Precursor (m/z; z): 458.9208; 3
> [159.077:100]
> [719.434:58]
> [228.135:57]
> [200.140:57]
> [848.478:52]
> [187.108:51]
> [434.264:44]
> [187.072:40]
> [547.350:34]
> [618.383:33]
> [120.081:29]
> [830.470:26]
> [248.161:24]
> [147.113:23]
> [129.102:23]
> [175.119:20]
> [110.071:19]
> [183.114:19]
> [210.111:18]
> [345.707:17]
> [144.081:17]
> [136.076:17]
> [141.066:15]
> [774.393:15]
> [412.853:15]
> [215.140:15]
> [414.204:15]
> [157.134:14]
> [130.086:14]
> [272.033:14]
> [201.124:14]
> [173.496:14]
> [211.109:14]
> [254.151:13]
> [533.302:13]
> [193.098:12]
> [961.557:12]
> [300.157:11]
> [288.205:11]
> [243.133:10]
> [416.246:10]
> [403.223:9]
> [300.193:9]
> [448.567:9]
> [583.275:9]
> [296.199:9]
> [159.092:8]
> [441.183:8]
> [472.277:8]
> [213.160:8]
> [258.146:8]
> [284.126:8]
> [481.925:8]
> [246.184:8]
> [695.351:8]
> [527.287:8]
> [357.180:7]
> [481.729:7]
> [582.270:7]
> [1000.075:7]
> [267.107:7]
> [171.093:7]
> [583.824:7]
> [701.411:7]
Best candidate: DALNIETAIK(cm)TK, probability 75%
Assignments:
y1-H2O: 129.102
y1-NH3: 130.086
y1: 147.113
a2: 159.077
b2: 187.072
internal-LN-CO: 200.140
internal-LN: 228.135
y2: 248.161
b3: 300.157
internal-IK(cm): 300.193
internal-NIE: 357.180
b4: 414.204
y3-H2O: 416.246
y3: 434.264
y8-H2O++: 472.277
b5: 527.287
y4: 547.350
y5: 618.383
y6-H2O: 701.411
y6: 719.434
y7-H2O: 830.470
y7: 848.478
y8: 961.557

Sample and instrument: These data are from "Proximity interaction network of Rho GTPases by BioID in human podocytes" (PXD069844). The origin of the sample is Homo sapiens. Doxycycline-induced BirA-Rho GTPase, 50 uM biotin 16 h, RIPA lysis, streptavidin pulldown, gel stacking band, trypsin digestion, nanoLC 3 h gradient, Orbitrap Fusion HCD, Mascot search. Conditions of this sample: material: immortalized podocytes, streptavidin pulldown; treatment: BioID bait Rac1; genotype: wild type. The digesting enzyme was trypsin. Spectra from Orbitrap Fusion.